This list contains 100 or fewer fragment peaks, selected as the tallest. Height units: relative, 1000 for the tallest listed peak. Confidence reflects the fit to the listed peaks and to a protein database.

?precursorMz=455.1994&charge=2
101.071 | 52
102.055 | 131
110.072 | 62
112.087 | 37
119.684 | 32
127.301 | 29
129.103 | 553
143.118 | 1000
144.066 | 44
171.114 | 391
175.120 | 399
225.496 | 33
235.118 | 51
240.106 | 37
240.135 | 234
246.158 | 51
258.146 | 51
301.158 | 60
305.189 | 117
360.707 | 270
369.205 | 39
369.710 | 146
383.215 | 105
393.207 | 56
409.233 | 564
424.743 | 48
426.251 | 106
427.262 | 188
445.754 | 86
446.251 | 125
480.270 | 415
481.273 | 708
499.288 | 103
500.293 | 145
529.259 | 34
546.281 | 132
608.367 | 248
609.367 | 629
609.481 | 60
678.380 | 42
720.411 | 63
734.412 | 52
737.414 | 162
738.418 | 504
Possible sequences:
1. DTM(+15.99)YHAR, high, 90%
Modifications: oxidation on M3
Molecular formula: C37H56N12O13S
Monoisotopic mass: 908.3811 Da
Mass error: +3.5 ppm
Matched intensity: 10%
Bonds covered: 4 of 6
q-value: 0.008
From protein: Peptide deformylase (def, A0A1M6BPS5)
Position in protein: 37-43
Residues the ladder does not order: D1-M3
Peak assignments:
Imm-H 110.072
Imm-R-NH3 112.087
y1 175.120
y2 246.158
y3 383.215
y4-NH3 529.259
y4 546.281

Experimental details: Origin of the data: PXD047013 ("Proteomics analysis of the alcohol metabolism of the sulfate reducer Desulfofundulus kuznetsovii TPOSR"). Sample organism: Desulfofundulus sp. TPOSR. Recorded for this sample: strain: TPOSR (DSM 110707); genome: GCF_011393055.1; material: cells; treatment: lactate (20 mM) as electron donor; time: mid-exponential phase. The peptides come from proteins digested with trypsin. Measured on Orbitrap Exploris 480 (HCD).